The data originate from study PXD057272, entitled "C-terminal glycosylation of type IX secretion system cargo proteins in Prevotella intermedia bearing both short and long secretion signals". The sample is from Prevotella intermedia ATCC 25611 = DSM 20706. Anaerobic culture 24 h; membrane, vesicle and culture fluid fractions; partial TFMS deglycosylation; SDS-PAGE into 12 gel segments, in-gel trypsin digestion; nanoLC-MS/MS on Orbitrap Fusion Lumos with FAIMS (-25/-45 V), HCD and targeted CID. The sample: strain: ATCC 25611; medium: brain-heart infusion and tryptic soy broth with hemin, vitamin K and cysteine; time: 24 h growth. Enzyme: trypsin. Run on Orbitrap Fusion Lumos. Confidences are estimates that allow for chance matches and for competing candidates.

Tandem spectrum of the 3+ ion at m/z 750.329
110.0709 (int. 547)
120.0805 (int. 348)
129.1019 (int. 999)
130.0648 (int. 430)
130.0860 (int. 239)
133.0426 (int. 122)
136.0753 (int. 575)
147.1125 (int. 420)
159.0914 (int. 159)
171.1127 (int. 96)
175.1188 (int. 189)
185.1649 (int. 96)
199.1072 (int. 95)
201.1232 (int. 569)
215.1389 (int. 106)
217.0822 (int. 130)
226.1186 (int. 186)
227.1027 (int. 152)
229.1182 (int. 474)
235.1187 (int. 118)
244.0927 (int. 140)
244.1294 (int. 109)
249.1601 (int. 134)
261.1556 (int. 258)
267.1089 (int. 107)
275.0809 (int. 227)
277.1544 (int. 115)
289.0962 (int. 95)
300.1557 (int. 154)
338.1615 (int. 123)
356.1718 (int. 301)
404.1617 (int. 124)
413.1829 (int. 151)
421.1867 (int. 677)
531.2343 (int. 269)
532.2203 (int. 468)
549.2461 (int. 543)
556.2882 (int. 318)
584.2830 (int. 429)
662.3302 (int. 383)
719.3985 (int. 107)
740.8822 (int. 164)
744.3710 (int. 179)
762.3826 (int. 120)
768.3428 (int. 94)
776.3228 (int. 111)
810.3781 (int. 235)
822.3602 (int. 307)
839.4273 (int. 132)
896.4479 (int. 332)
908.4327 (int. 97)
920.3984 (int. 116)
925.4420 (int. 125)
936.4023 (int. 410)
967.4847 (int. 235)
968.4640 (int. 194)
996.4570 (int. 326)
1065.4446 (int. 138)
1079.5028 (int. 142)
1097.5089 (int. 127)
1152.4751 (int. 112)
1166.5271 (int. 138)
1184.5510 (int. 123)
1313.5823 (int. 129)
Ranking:
1. VEAFHPEWTSENC[Carbamidomethyl]IQC[Carbamidomethyl]NK [0.99]
Mods: carbamidomethylation on C13 and carbamidomethylation on C16 | Chemical formula: C96H141N27O32S2 | Backbone bonds with an ion: 14 of 17 | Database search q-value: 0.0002 | Measured neutral mass: 2247.965 Da | Specificity: one end was not made by the enzyme | Residues the ladder does not order: V1-E2, F4-H5, P6-E7
What each peak is:
110.0709 (int. 547) H immonium
120.0805 (int. 348) F immonium
129.1019 (int. 999) y1-H2O
130.0648 (int. 430) n/a
130.0860 (int. 239) y1-NH3
133.0426 (int. 122) C(cam) immonium
136.0753 (int. 575) n/a
147.1125 (int. 420) y1
159.0914 (int. 159) W immonium
171.1127 (int. 96) n/a
175.1188 (int. 189) n/a
185.1649 (int. 96) n/a
199.1072 (int. 95) internal PE-CO
201.1232 (int. 569) a2
215.1389 (int. 106) n/a
217.0822 (int. 130) internal SE
226.1186 (int. 186) n/a
227.1027 (int. 152) internal PE
229.1182 (int. 474) b2
235.1187 (int. 118) internal HP
244.0927 (int. 140) internal EN
244.1294 (int. 109) y2-NH3
249.1601 (int. 134) n/a
261.1556 (int. 258) y2
267.1089 (int. 107) n/a
275.0809 (int. 227) internal NC[Carbamidomethyl]
277.1544 (int. 115) n/a
289.0962 (int. 95) internal QC[Carbamidomethyl]
300.1557 (int. 154) b3
338.1615 (int. 123) n/a
356.1718 (int. 301) internal AFH
404.1617 (int. 124) y3-NH3
413.1829 (int. 151) internal PEW
421.1867 (int. 677) y3
531.2343 (int. 269) y4-H2O
532.2203 (int. 468) y4-NH3
549.2461 (int. 543) y4
556.2882 (int. 318) a5
584.2830 (int. 429) b5
662.3302 (int. 383) y5
719.3985 (int. 107) n/a
740.8822 (int. 164) n/a
744.3710 (int. 179) n/a
762.3826 (int. 120) n/a
768.3428 (int. 94) n/a
776.3228 (int. 111) n/a
810.3781 (int. 235) b7
822.3602 (int. 307) y6
839.4273 (int. 132) n/a
896.4479 (int. 332) n/a
908.4327 (int. 97) n/a
920.3984 (int. 116) n/a
925.4420 (int. 125) n/a
936.4023 (int. 410) y7
967.4847 (int. 235) n/a
968.4640 (int. 194) a8
996.4570 (int. 326) b8
1065.4446 (int. 138) y8
1079.5028 (int. 142) b9-H2O
1097.5089 (int. 127) b9
1152.4751 (int. 112) y9
1166.5271 (int. 138) b10-H2O
1184.5510 (int. 123) n/a
1313.5823 (int. 129) b11